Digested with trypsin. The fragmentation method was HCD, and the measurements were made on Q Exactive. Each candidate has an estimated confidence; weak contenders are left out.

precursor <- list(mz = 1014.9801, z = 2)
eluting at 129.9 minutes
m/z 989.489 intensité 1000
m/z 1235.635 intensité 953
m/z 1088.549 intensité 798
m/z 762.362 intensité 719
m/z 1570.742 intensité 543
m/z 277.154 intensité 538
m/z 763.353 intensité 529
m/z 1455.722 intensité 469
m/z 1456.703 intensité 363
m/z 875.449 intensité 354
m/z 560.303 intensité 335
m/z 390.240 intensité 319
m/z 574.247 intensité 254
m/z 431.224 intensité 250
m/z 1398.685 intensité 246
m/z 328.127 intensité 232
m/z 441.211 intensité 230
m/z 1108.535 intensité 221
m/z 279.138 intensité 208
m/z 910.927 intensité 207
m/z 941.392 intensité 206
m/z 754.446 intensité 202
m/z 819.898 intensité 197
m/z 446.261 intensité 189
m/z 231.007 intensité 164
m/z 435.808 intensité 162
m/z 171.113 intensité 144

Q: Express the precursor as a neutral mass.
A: 2027.946 Da, from (m/z − 1.00728) × 2.

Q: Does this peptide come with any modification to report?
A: None to report.

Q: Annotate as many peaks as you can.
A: y4 446.261; y5 560.303; y7 762.362; y8 875.449; y9 989.489; y10 1088.549; y11 1235.635; y12 1398.685; y13 1455.722; y14 1570.742; b7 574.247; b10 941.392; b5-H2O 328.127; b6-H2O 441.211; int(GL) 171.113

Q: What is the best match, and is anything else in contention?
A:
* SGSGGLDGYFVNLSDNGELK (99%)